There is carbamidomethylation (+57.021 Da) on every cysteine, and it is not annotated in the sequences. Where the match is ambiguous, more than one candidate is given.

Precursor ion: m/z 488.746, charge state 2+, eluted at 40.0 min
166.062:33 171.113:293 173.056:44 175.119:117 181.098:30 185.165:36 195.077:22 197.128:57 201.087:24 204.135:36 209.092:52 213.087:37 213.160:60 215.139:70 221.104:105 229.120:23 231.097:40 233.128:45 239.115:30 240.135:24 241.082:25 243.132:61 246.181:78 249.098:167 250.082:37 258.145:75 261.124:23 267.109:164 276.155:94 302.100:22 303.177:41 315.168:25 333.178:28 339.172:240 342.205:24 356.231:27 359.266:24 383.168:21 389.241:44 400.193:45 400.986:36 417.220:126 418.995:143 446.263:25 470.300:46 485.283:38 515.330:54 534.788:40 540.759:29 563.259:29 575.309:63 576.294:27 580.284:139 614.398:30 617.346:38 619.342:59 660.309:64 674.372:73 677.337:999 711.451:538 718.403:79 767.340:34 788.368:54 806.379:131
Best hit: GLEPYNQR (confidence 0.99)
PTMs: none; Intensity explained: 46%; From protein: Enolase (eno, O66778); Taxon: Aquifex aeolicus; Measured neutral mass: 975.477 Da
Annotation:
677.337	y5
171.113	b2
339.172	y5++
580.284	y4
806.379	y6
417.220	y3
175.119	y1
215.139	LE-CO internal
660.309	y5-NH3
243.132	LE internal
788.368	y6-H2O
233.128	PY-CO internal
400.193	y3-NH3
303.177	y2
563.259	y4-NH3
261.124	PY internal

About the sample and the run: The sample originates from Aquifex aeolicus. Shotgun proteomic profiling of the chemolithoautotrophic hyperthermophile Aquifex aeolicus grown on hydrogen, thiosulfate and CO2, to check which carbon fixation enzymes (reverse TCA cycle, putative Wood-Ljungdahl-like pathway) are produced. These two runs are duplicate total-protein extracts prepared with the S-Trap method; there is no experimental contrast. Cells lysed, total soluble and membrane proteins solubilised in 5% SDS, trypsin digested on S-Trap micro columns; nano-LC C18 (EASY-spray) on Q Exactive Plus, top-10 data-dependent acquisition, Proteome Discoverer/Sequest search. The sample: strain: VF5; material: cells; medium: SME mineral medium with thiosulfate under H2/CO2; time: late exponential phase; extract: total protein extract (5% SDS), S-Trap digestion. Protease used: trypsin. Fragment ions were generated by HCD.